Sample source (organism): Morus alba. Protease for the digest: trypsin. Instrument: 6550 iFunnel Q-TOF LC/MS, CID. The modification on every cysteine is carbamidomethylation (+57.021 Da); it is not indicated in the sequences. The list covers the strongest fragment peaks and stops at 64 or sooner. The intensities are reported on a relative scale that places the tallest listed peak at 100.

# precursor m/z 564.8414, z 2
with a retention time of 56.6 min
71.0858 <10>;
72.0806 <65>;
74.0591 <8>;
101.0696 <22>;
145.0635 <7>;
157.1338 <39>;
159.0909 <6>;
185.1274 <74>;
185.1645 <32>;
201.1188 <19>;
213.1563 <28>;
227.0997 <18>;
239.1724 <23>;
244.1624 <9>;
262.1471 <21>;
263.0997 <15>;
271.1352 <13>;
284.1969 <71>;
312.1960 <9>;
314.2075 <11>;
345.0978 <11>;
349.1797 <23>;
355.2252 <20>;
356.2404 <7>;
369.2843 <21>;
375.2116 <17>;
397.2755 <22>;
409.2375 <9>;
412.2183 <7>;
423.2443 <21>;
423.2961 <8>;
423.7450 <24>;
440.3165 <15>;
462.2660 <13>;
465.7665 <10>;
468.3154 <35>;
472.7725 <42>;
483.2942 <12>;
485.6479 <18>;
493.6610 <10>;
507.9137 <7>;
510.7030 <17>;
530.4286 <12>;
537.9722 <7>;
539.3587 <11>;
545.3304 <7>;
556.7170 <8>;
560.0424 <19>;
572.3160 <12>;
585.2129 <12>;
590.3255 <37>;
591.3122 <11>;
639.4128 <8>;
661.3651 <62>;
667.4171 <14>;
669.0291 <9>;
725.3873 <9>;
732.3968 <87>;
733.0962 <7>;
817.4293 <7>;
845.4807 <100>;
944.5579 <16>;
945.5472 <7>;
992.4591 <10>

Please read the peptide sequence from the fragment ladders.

The precursor sits at m/z 564.8414 with charge 2+, so the neutral mass is 1127.668 Da.

y series | from C-terminus | start H2O + H+ (19.018):
y2 262.1471: +243.1293 = a gap that could be D + K, or R + S
y3 349.1797: +87.0326 = S
y4 462.2660: +113.0863 = L/I
y5 590.3255: +128.0595 = Q
y6 661.3651: +71.0396 = A
y7 732.3968: +71.0317 = A
y8 845.4807: +113.0839 = L/I
y9 944.5579: +99.0772 = V
Spacing between the final y ion and MH+: 184.12 = a gap that could be A + L/I

We read the b series from the N-terminus, starting from a proton (1.007):
b2 185.1274: +184.1201 = a gap that could be A + L/I
b3 284.1969: +99.0695 = V
b4 397.2755: +113.0786 = L/I
b5 468.3154: +71.0399 = A
b6 539.3587: +71.0433 = A
b7 667.4171: +128.0584 = Q

These steps get as far as {184.1201}VLAAQLS{243.1293}, leaving the gaps open. Read L as L or I.

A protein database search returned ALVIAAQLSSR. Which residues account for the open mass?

184.1201 Da is AL, whose residues add up to 184.121.
243.1293 Da is SR, whose residues add up to 243.133.
Its calculated mass is 1127.666 Da, and the precursor gives 1127.668.

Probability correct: 99%
Fragment matches:
* 72.0806 = imm. V
* 101.0696 = imm. Q
* 157.1338 = a2
* 185.1274 = b2
* 262.1471 = y2
* 284.1969 = b3
* 349.1797 = y3
* 369.2843 = a4
* 397.2755 = b4
* 423.2443 = y8^2
* 462.2660 = y4
* 468.3154 = b5
* 472.7725 = y9^2
* 539.3587 = b6
* 572.3160 = y5-18
* 590.3255 = y5
* 639.4128 = a7
* 661.3651 = y6
* 667.4171 = b7
* 732.3968 = y7
* 845.4807 = y8
* 944.5579 = y9